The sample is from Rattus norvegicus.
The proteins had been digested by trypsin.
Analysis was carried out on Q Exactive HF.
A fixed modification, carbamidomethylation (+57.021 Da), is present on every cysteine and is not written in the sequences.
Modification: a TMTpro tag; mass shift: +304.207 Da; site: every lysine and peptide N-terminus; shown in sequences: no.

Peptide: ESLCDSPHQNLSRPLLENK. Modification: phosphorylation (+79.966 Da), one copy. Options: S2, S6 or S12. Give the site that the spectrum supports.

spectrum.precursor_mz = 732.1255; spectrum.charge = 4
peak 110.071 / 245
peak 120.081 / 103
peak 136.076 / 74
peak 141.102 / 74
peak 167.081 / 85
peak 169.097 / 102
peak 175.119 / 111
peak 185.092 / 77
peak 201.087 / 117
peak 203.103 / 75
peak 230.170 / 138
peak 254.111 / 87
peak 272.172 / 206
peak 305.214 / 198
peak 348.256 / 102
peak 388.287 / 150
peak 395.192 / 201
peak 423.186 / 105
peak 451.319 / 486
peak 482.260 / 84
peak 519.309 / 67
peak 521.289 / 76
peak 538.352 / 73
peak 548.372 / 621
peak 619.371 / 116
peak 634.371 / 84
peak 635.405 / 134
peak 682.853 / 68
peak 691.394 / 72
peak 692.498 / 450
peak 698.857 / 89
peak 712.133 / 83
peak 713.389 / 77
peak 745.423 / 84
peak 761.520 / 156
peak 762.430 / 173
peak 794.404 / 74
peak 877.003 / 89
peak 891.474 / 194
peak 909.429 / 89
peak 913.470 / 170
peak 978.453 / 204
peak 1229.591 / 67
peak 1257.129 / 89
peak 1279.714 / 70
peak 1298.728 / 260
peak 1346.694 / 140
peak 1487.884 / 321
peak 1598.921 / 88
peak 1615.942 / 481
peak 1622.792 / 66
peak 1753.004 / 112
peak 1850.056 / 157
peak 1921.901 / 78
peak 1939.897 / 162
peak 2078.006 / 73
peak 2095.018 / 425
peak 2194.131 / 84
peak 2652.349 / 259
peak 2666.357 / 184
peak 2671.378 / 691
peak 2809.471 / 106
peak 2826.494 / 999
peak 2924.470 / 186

Judged by b2 at 521.289, b3 at 634.371 and b5 at 909.429, the fit is to S6 and not to S2. Agreement with y10 at 1487.884, y11 at 1615.942 and y13 at 1850.056 is found for S6 but not for S12. ESLCDS(ph)PHQNLSRPLLENK, with S6 as the site.

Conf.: very strong, 99%
Peak assignments:
110.071 → immonium H
305.214 → cleaved tag
451.319 → y1
521.289 → b2
634.371 → b3
794.404 → b4
877.003 → y12^2+
909.429 → b5
978.453 → b6-H3PO4
1487.884 → y10
1598.921 → y11-NH3
1615.942 → y11
1753.004 → y12
1850.056 → y13
2194.131 → y16-H3PO4